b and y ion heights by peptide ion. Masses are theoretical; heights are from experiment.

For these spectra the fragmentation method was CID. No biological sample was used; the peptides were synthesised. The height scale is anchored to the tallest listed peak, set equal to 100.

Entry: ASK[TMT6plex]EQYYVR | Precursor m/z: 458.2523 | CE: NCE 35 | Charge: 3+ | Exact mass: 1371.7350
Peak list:
159.076 : 5 "b2"
175.119 : 28 "y1"
258.671 : 5 "b3^2"
274.187 : 16 "y2"
300.661 : 6 "y4^2"
323.192 : 15 "b4^2"
364.690 : 9 "y5^2"
387.221 : 51 "b5^2"
429.211 : 13 "y6^2"
437.251 : 87 "y3"
468.753 : 9 "b6^2"
516.334 : 28 "b3"
550.285 : 5 "b7^2"
599.819 : 17 "b8^2"
600.314 : 100 "y4"
607.840 : 35 "y7^2"
645.377 : 10 "b4"
651.356 : 6 "y8^2"
728.373 : 17 "y5"
773.435 : 1 "b5"
857.415 : 4 "y6"

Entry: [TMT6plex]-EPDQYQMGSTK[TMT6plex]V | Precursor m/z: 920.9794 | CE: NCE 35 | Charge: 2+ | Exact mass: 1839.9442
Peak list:
359.213 : 45 "b1"
456.266 : 6 "b2"
475.344 : 14 "y2"
571.292 : 100 "b3"
571.807 : 24 "y8^2"
576.392 : 13 "y3"
635.837 : 2 "y9^2"
663.424 : 10 "y4"
699.351 : 18 "b4"
720.445 : 51 "y5"
741.877 : 23 "y11^2"
851.486 : 47 "y6"
862.414 : 99 "b5"
979.544 : 33 "y7"
990.473 : 25 "b6"
1121.513 : 16 "b7"
1142.608 : 24 "y8"
1178.535 : 9 "b8"
1265.567 : 3 "b9"
1270.666 : 91 "y9"
1366.615 : 10 "b10"
1385.693 : 5 "y10"
1482.746 : 83 "y11"

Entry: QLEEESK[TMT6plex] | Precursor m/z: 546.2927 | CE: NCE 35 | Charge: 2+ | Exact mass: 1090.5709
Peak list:
242.150 : 11 "b2"
361.200 : 9 "y4^2"
371.193 : 9 "b3"
376.276 : 64 "y1"
425.721 : 9 "y5^2"
463.308 : 100 "y2"
482.263 : 14 "y6^2"
500.235 : 13 "b4"
592.350 : 34 "y3"
629.278 : 12 "b5"
716.310 : 5 "b6"
721.393 : 24 "y4"
850.436 : 22 "y5"
963.520 : 1 "y6"

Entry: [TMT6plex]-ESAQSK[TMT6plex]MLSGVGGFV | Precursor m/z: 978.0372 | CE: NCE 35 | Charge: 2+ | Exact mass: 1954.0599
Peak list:
359.213 : 5 "b1"
446.245 : 5 "b2"
478.266 : 1 "y5"
517.282 : 5 "b3"
535.287 : 2 "y6"
610.839 : 23 "b7^2"
612.355 : 3 "y10^2"
622.320 : 3 "y7"
645.341 : 9 "b4"
667.381 : 14 "b8^2"
710.897 : 35 "b9^2"
719.900 : 2 "y12^2"
732.373 : 5 "b5"
735.404 : 2 "y8"
739.408 : 73 "b10^2"
755.418 : 8 "y13^2"
788.942 : 87 "b11^2"
798.935 : 1 "y14^2"
817.453 : 47 "b12^2"
845.964 : 72 "b13^2"
866.444 : 2 "y9"
919.498 : 100 "b14^2"
1089.630 : 8 "b6"
1220.671 : 10 "b7"
1223.702 : 3 "y10"
1310.734 : 7 "y11"
1333.755 : 13 "b8"
1420.787 : 6 "b9"
1438.793 : 3 "y12"
1477.808 : 3 "b10"
1509.830 : 2 "y13"
1596.862 : 5 "y14"

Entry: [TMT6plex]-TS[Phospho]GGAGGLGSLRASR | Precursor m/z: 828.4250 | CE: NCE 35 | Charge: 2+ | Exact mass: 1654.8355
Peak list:
262.151 : 4 "y2"
331.218 : 12 "b1"
333.188 : 14 "y3"
430.259 : 1 "y8^2"
458.770 : 11 "y9^2"
487.281 : 6 "y10^2"
489.289 : 7 "y4"
498.216 : 15 "b2"
555.238 : 7 "b3"
579.821 : 17 "y13^2"
602.373 : 13 "y5"
612.259 : 13 "b4"
662.335 : 3 "b12^2"
663.320 : 13 "y14^2"
683.296 : 25 "b5"
689.405 : 11 "y6"
697.853 : 5 "b13^2"
740.318 : 46 "b6"
741.369 : 19 "b14^2"
746.427 : 34 "y7"
797.339 : 51 "b7"
859.511 : 1 "y8"
910.423 : 12 "b8"
916.532 : 7 "y9"
967.445 : 10 "b9"
973.554 : 15 "y10"
1044.591 : 9 "y11"
1054.477 : 5 "b10"
1101.612 : 10 "y12"
1158.634 : 100 "y13"
1167.561 : 5 "b11"
1323.662 : 13 "b12"
1325.632 : 12 "y14"
1394.699 : 5 "b13"
1481.731 : 10 "b14"

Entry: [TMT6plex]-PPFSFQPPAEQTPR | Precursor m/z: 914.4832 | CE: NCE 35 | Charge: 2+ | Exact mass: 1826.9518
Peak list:
272.172 : 2 "y2"
327.223 : 1 "b1"
373.219 : 2 "y3"
501.278 : 18 "y4"
571.344 : 12 "b3"
585.799 : 1 "y10^2"
629.315 : 3 "y11^2"
630.321 : 14 "y5"
658.376 : 22 "b4"
701.358 : 4 "y6"
702.849 : 2 "y12^2"
751.375 : 3 "y13^2"
798.410 : 14 "y7"
805.445 : 29 "b5"
895.463 : 80 "y8"
933.503 : 100 "b6"
1023.522 : 12 "y9"
1030.556 : 5 "b7"
1127.609 : 2 "b8"
1170.590 : 22 "y10"
1198.646 : 10 "b9"
1257.622 : 17 "y11"
1327.688 : 25 "b10"
1404.691 : 6 "y12"
1455.747 : 6 "b11"
1501.743 : 33 "y13"
1556.795 : 9 "b12"
1653.847 : 10 "b13"

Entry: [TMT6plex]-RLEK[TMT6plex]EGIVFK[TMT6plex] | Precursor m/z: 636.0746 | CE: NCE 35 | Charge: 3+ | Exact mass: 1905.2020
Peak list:
376.276 : 40 "y1"
386.271 : 12 "b1"
493.332 : 12 "b4^2"
499.355 : 12 "b2"
523.344 : 52 "y2"
557.853 : 100 "b5^2"
586.364 : 28 "b6^2"
622.413 : 76 "y3"
628.398 : 8 "b3"
639.913 : 20 "y7^2"
642.906 : 32 "b7^2"
692.440 : 28 "b8^2"
704.434 : 12 "y8^2"
735.497 : 12 "y4"
760.976 : 32 "y9^2"
765.974 : 16 "b9^2"
792.518 : 48 "y5"
921.561 : 8 "y6"
1114.698 : 12 "b5"

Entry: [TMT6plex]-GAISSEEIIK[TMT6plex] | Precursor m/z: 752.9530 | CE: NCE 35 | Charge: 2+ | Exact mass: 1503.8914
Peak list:
287.192 : 11 "b1"
358.229 : 24 "b2"
376.276 : 100 "y1"
430.768 : 6 "y5^2"
471.313 : 24 "b3"
474.284 : 6 "y6^2"
489.360 : 43 "y2"
517.800 : 1 "y7^2"
558.345 : 16 "b4"
574.342 : 6 "y8^2"
602.444 : 34 "y3"
609.861 : 2 "y9^2"
645.377 : 15 "b5"
731.486 : 71 "y4"
774.419 : 20 "b6"
860.529 : 7 "y5"
903.462 : 50 "b7"
947.561 : 14 "y6"
1016.546 : 41 "b8"
1034.593 : 36 "y7"
1129.630 : 61 "b9"
1147.677 : 26 "y8"
1218.714 : 5 "y9"

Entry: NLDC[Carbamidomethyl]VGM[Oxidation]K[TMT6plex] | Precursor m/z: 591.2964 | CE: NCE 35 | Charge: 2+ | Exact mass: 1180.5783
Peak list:
228.134 : 13 "b2"
343.161 : 7 "b3"
376.276 : 39 "y1"
420.219 : 9 "y5^2"
477.733 : 51 "y6^2"
503.192 : 14 "b4"
523.311 : 16 "y2"
534.275 : 13 "y7^2"
580.333 : 100 "y3"
602.260 : 22 "b5"
659.282 : 6 "b6"
679.401 : 28 "y4"
806.317 : 12 "b7"
839.432 : 25 "y5"
954.459 : 30 "y6"

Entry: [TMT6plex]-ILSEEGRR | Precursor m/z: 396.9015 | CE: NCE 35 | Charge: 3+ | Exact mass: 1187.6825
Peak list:
166.114 : 2 "y2^2"
175.119 : 28 "y1"
194.624 : 84 "y3^2"
259.146 : 95 "y4^2"
323.667 : 4 "y5^2"
331.220 : 3 "y2"
343.254 : 21 "b1"
367.183 : 10 "y6^2"
388.242 : 36 "y3"
423.725 : 12 "y7^2"
456.338 : 26 "b2"
507.793 : 38 "b7^2"
517.284 : 100 "y4"
543.370 : 16 "b3"
646.327 : 1 "y5"
672.413 : 44 "b4"
801.456 : 24 "b5"
858.477 : 2 "b6"

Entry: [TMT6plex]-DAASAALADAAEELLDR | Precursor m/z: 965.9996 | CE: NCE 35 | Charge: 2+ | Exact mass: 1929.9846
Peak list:
345.197 : 21 "b1"
403.230 : 2 "y3"
416.234 : 10 "b2"
458.740 : 6 "y8^2"
487.271 : 10 "b3"
516.314 : 11 "y4"
574.303 : 10 "b4"
645.357 : 25 "y5"
679.352 : 3 "y13^2"
716.378 : 32 "b6"
722.868 : 5 "y14^2"
758.386 : 9 "y15^2"
774.399 : 4 "y6"
829.462 : 42 "b7"
845.436 : 10 "y7"
900.499 : 32 "b8"
916.473 : 100 "y8"
1015.526 : 68 "b9"
1031.500 : 19 "y9"
1086.563 : 16 "b10"
1102.537 : 27 "y10"
1157.600 : 1 "b11"
1215.622 : 30 "y11"
1286.659 : 42 "y12"
1357.696 : 1 "y13"
1415.685 : 6 "b13"
1444.728 : 11 "y14"
1515.765 : 6 "y15"
1528.769 : 3 "b14"
1586.802 : 14 "y16"
1756.880 : 25 "b16"

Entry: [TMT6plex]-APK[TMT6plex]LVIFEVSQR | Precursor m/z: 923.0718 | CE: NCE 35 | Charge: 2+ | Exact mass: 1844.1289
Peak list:
301.207 : 5 "b1"
390.210 : 2 "y3"
489.278 : 13 "y4"
540.881 : 3 "b6^2"
614.415 : 3 "b7^2"
618.321 : 2 "y5"
678.936 : 13 "b8^2"
728.471 : 10 "b9^2"
755.518 : 4 "b3"
765.389 : 7 "y6"
771.987 : 6 "b10^2"
772.972 : 100 "y11^2"
836.016 : 6 "b11^2"
868.602 : 11 "b4"
878.473 : 8 "y7"
967.670 : 7 "b5"
977.541 : 5 "y8"
1080.755 : 6 "b6"
1090.625 : 5 "y9"
1227.823 : 3 "b7"
1356.865 : 13 "b8"
1455.934 : 4 "b9"
1542.966 : 1 "b10"
1544.936 : 31 "y11"
1671.025 : 5 "b11"